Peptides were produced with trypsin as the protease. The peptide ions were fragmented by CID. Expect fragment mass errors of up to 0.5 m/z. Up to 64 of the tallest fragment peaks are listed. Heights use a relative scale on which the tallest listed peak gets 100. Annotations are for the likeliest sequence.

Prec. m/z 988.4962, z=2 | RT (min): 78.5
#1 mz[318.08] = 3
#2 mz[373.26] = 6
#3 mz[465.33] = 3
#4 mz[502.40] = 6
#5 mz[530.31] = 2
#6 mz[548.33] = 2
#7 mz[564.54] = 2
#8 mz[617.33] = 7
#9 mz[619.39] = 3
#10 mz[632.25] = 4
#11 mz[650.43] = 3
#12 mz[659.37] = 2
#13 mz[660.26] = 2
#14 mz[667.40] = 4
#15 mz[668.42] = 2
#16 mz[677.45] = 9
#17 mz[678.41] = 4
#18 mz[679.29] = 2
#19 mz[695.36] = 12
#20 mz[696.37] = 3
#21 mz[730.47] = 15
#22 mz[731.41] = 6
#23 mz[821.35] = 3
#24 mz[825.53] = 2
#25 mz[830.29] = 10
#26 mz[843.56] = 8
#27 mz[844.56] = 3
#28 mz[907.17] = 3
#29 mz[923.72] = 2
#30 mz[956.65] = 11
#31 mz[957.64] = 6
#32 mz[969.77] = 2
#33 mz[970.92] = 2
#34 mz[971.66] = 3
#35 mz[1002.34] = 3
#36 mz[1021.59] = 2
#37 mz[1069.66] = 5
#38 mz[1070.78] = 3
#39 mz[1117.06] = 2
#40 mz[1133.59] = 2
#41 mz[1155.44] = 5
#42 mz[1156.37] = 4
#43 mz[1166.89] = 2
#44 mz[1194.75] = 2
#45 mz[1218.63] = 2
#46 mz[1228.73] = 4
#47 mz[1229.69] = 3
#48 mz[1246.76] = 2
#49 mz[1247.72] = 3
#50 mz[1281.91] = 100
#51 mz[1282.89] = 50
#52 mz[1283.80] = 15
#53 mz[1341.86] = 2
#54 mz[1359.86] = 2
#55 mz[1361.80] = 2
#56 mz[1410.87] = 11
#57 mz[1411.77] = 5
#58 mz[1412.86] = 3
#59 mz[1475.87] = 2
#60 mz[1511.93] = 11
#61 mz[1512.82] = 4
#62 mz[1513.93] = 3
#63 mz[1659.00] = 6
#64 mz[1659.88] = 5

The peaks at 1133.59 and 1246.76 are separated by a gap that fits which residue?
The gap is 113.17, which matches leucine or isoleucine (L/I), residue mass 113.08.

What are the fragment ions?
373.26 y3 +PTR, 502.40 y4 +E, 617.33 y5 +D, 730.47 y6 +L, 843.56 y7 +I, 956.65 y8 +L, 1069.66 y9 +I, 1281.91 y11 +PD, 1410.87 y12 +E, 1511.93 y13 +T, 1659.00 y14 +F, 830.29 y14++, 465.33 b3 +WMF, 695.36 b5 +TE, 1133.59 b9, 1246.76 b10 +I, 1359.86 b11 +L, 825.53 y7-H2O, 548.33 b4-H2O, 677.45 b5-H2O, 1228.73 b10-H2O, 1341.86 b11-H2O, 667.40 a5, 696.37 b5 isotope, 731.41 y6 isotope, 844.56 y7 isotope, 957.64 y8 isotope, 1070.78 y9 isotope, 1229.69 b10-H2O isotope, 1282.89 y11 isotope, 1411.77 y12 isotope, 1512.82 y13 isotope, 1659.88 y14 isotope

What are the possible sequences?
WMFTEPDILILDEPTR - 99%

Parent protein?
Putative multiple sugar transport system ATP-binding protein (SAMN02745229_01099, A0A1M5WP58, Butyrivibrio fibrisolvens), residues 424 to 439.

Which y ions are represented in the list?
y3, y4, y5, y6, y7, y8, y9, y11, y12, y13 and y14.

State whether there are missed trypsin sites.
There are none.